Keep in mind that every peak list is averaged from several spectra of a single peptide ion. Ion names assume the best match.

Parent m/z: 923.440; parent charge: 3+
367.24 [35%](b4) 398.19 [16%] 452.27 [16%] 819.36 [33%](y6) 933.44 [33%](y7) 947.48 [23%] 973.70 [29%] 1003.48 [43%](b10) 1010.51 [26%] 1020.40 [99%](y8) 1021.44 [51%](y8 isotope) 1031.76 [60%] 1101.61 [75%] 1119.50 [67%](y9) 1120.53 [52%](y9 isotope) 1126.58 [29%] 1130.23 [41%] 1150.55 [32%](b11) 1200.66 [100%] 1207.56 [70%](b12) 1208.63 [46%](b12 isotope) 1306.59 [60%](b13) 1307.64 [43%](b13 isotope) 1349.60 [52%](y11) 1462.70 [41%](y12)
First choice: Q(pyro)LAAVAHSLEM(ox)GVLTEVSNEEEQER [0.90]
Molecular formula: C115H186N32O45S | Monoisotopic mass: 2767.2971 Da | Intensity explained: 65% | Source protein: Tryptophan biosynthesis protein TrpCF (trpC, P00909) | Species: Escherichia coli

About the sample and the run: Sample origin: Escherichia coli. Acquired with HCD fragmentation. Fragment masses are of low resolution, good to about 0.5 m/z.